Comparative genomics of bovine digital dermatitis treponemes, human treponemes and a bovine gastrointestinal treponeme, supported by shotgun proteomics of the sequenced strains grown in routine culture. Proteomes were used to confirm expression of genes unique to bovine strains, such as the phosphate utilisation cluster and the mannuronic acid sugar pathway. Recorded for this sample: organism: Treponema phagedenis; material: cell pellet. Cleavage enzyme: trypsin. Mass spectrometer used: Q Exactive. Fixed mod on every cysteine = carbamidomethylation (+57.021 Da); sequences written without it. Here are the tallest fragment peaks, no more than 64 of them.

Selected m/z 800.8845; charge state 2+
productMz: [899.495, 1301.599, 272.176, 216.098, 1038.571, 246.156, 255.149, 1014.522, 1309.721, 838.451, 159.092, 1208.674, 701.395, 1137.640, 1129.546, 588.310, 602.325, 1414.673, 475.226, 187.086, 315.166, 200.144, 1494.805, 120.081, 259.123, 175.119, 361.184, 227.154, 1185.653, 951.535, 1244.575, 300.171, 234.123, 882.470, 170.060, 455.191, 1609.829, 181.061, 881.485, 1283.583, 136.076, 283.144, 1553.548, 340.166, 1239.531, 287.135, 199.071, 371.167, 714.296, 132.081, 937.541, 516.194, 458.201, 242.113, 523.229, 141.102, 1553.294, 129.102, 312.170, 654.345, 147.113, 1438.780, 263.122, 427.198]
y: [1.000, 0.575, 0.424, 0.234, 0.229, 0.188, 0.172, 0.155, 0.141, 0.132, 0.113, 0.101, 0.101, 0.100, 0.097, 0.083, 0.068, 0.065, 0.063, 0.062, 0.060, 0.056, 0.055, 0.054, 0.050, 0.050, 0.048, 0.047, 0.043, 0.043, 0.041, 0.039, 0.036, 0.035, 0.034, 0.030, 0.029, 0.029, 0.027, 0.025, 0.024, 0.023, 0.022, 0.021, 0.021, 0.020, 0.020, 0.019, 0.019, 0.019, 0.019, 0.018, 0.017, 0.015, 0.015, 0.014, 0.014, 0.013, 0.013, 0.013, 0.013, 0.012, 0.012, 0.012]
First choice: WIGDDDPTLINDAR
Estimated probability: 99%
Not ruled out: none in contention
Chemical formula: C69H105N19O25
Explained peaks: 159.092: Imm-W, 175.119: y1, 246.156: y2, 272.176: a2, 300.171: b2, 361.184: y3, 458.201: y4-NH3, 475.226: y4, 588.310: y5, 654.345: internal-PTLIND, 701.395: y6, 881.485: y8-H2O, 882.470: y8-NH3, 899.495: y8, 1014.522: y9, 1129.546: y10, 1244.575: y11, 1283.583: y12-H2O, 1301.599: y12, 1414.673: y13
Looks chimeric with: SQVFSTAADGQTAVSIHVLQGER, charge 3, m/z 801.08; its peaks: 216.098: b2, 315.166: b3, 602.325: y5, 838.451: y7, 951.535: y8, 1038.571: y9, 1137.640: y10, 1208.674: y11, 1309.721: y12, 1494.805: y14, 1609.829: y15